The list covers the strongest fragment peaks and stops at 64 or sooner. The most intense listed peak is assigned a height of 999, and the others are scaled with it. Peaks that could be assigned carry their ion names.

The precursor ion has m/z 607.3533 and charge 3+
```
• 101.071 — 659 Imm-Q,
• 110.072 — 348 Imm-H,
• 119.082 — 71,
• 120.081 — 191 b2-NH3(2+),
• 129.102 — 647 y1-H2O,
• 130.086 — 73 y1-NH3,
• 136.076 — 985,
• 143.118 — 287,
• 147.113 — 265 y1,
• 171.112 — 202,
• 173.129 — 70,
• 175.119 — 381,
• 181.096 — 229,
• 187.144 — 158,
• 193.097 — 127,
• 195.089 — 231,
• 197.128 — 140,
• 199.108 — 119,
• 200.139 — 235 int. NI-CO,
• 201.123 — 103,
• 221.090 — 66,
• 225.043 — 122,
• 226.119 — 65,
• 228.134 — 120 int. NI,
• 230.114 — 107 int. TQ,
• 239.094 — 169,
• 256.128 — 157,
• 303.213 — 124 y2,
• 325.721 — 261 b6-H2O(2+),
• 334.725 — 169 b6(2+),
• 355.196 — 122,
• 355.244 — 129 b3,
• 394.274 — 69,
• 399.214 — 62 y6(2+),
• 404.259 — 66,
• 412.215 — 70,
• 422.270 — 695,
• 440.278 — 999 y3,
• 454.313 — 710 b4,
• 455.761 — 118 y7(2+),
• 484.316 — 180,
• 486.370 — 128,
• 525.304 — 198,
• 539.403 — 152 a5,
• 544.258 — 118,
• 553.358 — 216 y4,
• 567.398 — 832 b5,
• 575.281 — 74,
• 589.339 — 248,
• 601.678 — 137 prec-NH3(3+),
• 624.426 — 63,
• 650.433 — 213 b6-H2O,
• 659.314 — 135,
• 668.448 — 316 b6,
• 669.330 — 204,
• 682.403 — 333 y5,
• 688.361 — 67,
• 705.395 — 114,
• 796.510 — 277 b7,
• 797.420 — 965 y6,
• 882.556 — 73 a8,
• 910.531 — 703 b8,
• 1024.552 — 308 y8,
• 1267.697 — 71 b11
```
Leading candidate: RVVVITQNIDELHRK, high, 99%
Modifications: none | Monoisotopic mass: 1819.0428 Da | Precursor mass error: -2.6 ppm | Explained intensity: 61% | Backbone bonds with an ion: 12 of 14 | Precursor neutral mass: 1819.038 Da | Stretches of unproven order: R1-V3

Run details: Origin (species): Homo sapiens. Conditions of this sample: material: liver tissue; method: LC-MS/MS, Q Exactive HF. The sample was digested using trypsin. Precursors were fragmented using HCD.